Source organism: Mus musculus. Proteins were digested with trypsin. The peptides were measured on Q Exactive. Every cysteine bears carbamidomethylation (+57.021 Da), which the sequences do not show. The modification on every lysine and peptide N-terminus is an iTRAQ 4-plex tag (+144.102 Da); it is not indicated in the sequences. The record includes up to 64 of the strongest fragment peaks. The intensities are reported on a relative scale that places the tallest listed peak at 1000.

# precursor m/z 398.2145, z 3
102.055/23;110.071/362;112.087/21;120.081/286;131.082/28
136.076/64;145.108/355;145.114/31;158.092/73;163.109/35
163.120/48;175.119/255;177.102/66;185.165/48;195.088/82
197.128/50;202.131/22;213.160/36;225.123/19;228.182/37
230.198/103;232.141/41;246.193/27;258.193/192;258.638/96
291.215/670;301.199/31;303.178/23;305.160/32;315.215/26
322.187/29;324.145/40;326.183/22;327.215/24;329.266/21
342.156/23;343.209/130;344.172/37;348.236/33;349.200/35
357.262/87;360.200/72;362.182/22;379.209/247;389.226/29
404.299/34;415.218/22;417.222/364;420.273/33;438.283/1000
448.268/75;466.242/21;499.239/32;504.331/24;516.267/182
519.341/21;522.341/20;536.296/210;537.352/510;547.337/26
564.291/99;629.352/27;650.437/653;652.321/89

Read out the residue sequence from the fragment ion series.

The precursor ion at m/z 398.2145 carries charge 3+, so its neutral mass is 1191.622 Da.

The y series is read from the C-terminus and starts from water plus a proton (19.018):
y1 175.119: +156.101 = R
y2 322.187: +147.068 = F
y3 379.209: +57.022 = G
y4 516.267: +137.058 = H
y5 629.352: +113.085 = L/I
Last y ion to whole peptide (MH+): 563.28 = residues left unassigned

Start at 1.007 (a proton) and follow the b series from the N-terminus:
b1 232.141: +231.134 = S with the terminal +144.10
b2 303.178: +71.037 = A
b3 360.200: +57.022 = G
b4 417.222: +57.022 = G
b5 564.291: +147.069 = F

The peptide in the match is SAGGFIHGFR, at 1191.627 Da by calculation. Note that the steps do not separate L from I.

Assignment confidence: secure, 99%
Fragment assignments: 110.071 = immonium H; 112.087 = immonium R-17; 120.081 = immonium F; 145.108 = intact tag; 158.092 = y1-17; 175.119 = y1; 232.141 = b1; 258.638 = y4^2; 303.178 = b2; 305.160 = y2-17; 322.187 = y2; 342.156 = int(HGF); 360.200 = b3; 362.182 = y3-17; 379.209 = y3; 389.226 = a4; 417.222 = b4; 499.239 = y4-17; 516.267 = y4; 536.296 = a5; 564.291 = b5; 629.352 = y5